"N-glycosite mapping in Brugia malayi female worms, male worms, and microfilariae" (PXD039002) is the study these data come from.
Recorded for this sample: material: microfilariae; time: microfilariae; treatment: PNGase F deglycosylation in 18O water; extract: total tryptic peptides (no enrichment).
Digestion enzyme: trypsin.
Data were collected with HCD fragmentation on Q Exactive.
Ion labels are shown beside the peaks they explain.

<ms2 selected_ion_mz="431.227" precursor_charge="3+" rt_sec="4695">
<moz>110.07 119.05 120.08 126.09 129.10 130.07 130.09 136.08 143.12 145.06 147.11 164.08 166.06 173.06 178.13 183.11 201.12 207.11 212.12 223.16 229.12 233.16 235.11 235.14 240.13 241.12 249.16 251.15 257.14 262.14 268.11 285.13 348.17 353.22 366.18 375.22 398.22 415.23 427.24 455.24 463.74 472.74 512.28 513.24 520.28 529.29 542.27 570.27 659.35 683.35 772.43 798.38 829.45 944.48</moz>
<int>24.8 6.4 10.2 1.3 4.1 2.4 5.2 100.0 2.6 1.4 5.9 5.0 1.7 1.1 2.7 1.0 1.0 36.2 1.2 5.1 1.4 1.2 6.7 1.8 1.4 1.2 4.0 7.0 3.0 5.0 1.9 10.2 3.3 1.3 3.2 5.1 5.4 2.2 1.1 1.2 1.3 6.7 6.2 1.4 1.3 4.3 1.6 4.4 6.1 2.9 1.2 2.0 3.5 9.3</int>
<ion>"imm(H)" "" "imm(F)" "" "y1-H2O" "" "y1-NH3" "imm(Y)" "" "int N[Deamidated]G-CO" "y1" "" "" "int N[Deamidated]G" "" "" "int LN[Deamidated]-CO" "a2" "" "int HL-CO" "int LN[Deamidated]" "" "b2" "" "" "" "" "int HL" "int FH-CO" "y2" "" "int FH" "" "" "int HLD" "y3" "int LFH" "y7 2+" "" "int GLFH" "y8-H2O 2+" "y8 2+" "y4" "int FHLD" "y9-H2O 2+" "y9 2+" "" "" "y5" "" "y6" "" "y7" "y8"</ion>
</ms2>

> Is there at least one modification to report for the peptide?
Affirmative: deamidation on N4.

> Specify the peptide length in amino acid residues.
Length: 11 residues.

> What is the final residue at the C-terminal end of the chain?
Lysine (K).

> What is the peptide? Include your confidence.
AYLN[Deamidated]GLFHLDK
Est. probability: 0.99
Other possibilities: nothing close

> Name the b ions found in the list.
b2.

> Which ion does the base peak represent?
The ion imm(Y) gives the peak at m/z 136.08; it corresponds to the immonium ion of tyrosine.